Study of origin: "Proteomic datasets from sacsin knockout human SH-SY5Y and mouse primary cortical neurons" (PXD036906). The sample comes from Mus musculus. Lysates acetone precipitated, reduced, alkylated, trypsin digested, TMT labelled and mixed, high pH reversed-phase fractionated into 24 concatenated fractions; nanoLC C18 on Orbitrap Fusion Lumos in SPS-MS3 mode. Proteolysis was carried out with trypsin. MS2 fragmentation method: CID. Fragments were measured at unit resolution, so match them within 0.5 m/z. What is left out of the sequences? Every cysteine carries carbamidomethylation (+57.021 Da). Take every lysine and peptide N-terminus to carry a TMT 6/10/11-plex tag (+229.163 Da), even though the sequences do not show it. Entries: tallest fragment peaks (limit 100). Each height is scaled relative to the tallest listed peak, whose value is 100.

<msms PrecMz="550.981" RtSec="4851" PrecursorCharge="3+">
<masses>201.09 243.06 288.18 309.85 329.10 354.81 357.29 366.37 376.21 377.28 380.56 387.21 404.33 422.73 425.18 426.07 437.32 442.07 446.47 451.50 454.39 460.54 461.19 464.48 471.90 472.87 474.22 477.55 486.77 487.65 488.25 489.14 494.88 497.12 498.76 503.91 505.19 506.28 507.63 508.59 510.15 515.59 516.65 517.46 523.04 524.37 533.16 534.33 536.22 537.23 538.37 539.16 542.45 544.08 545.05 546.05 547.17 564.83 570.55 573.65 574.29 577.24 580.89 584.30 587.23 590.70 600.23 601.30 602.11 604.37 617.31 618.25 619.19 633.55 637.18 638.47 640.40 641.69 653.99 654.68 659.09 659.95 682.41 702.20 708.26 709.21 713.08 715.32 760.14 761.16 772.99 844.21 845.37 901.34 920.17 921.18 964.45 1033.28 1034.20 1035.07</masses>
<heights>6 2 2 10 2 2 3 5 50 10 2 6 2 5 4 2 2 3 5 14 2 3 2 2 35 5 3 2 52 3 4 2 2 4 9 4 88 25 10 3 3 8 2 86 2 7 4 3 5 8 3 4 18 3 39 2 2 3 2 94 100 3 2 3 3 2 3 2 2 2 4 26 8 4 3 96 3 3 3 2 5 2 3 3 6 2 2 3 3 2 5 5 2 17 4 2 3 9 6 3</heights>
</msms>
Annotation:
376.21: y1
505.19: y2
618.25: y3
309.85: y3++
1033.28: b7
517.46: b7++
574.29: b8++
638.47: b9++
451.50: b6-H2O++
545.05: p-H2O+++
377.28: y1 isotope
506.28: y2 isotope
619.19: y3 isotope
1034.20: b7 isotope
Possible identities:
1. ATAWTCLLEK [0.99]
Mods: only the fixed ones | Molecular formula: C69[13C]8H125N15[15N]2O20S | Calculated mass: 1649.9217 Da | Bonds covered: 3 of 9 | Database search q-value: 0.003 | From protein: Ran-binding protein 3 (Ranbp3, Q9CT10) | Organism: Mus musculus | Precursor neutral mass: 1649.921 Da | Order not shown by the fragments: A1-L7